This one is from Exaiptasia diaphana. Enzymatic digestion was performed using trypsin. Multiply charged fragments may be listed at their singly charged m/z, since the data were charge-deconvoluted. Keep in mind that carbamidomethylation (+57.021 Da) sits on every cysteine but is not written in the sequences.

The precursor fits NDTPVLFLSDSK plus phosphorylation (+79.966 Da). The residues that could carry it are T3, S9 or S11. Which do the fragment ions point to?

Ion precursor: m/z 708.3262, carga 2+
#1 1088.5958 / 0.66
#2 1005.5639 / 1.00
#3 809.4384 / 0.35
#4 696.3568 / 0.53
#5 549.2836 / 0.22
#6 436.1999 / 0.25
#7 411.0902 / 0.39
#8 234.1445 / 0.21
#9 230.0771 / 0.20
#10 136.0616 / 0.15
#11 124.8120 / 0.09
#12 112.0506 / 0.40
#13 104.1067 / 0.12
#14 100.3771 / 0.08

The ion evidence from b3 at 411.0902, y6 at 696.3568 and y9 at 1005.5639 matches a modified T3 and not a modification on S9. A modification at T3 accounts for b3 at 411.0902, y6 at 696.3568 and y9 at 1005.5639, whereas one at S11 does not. The location is T3: NDT[+79.9663]PVLFLSDSK.

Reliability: high
Fragment ions: 230.0771 -> b2; 234.1445 -> y2; 411.0902 -> b3; 436.1999 -> y4; 549.2836 -> y5; 696.3568 -> y6; 809.4384 -> y7; 1005.5639 -> y9; 1088.5958 -> y10-H3PO4